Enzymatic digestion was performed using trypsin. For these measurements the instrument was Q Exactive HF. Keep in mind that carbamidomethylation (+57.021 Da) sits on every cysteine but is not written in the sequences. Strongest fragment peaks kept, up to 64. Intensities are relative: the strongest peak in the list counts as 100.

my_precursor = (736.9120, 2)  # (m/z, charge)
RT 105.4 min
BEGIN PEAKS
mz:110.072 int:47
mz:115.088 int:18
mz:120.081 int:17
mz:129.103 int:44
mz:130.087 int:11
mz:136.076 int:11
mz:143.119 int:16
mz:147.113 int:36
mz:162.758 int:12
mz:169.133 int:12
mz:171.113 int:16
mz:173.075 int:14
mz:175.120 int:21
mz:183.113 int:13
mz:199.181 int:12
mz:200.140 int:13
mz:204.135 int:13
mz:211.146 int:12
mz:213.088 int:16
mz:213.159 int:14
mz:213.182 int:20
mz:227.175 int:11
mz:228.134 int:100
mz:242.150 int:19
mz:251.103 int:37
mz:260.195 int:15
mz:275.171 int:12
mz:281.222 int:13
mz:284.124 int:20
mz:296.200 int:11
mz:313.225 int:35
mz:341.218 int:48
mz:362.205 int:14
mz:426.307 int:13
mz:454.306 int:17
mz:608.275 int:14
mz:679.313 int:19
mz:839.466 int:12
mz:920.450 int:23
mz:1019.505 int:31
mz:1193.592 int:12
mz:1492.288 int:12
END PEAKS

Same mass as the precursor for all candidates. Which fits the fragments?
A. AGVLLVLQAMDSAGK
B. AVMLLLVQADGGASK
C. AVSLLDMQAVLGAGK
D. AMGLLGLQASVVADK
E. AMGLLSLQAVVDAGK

A, peptide AGVLLVLQAMDSAGK.

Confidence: 99%
Annotated peaks: 147.113: y1, 204.135: y2, 275.171: y3, 362.205: y4, 608.275: y6, 679.313: y7, 920.450: y9, 1019.505: y10, 228.134: b3, 341.218: b4, 454.306: b5, 129.103: y1-H2O, 130.087: y1-NH3, 200.140: a3, 313.225: a4, 426.307: a5, 199.181: LL-CO internal, 213.159: VL internal, 227.175: LL internal, 242.150: LQ internal